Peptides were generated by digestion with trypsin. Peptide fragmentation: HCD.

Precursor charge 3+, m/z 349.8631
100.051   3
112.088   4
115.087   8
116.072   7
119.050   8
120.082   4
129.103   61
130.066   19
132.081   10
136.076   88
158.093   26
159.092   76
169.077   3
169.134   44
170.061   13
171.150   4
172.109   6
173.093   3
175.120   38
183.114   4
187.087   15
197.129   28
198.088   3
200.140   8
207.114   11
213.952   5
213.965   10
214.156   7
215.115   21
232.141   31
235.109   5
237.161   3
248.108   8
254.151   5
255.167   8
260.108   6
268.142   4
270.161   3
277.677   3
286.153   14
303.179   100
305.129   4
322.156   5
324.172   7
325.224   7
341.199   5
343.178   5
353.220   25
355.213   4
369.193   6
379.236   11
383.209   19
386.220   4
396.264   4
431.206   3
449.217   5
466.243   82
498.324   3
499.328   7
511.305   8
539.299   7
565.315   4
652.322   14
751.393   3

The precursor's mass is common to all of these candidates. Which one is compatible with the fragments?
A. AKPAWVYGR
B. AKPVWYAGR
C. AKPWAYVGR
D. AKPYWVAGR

The answer is AKPVWYAGR, option B.

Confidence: 95%
Labelled peaks:
ion	m/z
y(1)+	175.120
y(2)+	232.141
y(3)+	303.179
y(4)+	466.243
y(5)+	652.322
y(6)+	751.393
b(2)+	200.140
b(4)+	396.264
y(1)-NH3+	158.093
y(2)-NH3+	215.115
y(3)-NH3+	286.153
y(4)-NH3+	449.217
b(2)-NH3+	183.114
b(4)-NH3+	379.236
b(5)-NH3+	565.315
int. PV-CO	169.134
int. PV	197.129
int. YA-CO	207.114
int. YA	235.109
int. KPV	325.224
int. PVW	383.209
int. KPVW	511.305
imm(R-NH3)	112.088
imm(Y)	136.076
imm(W)	159.092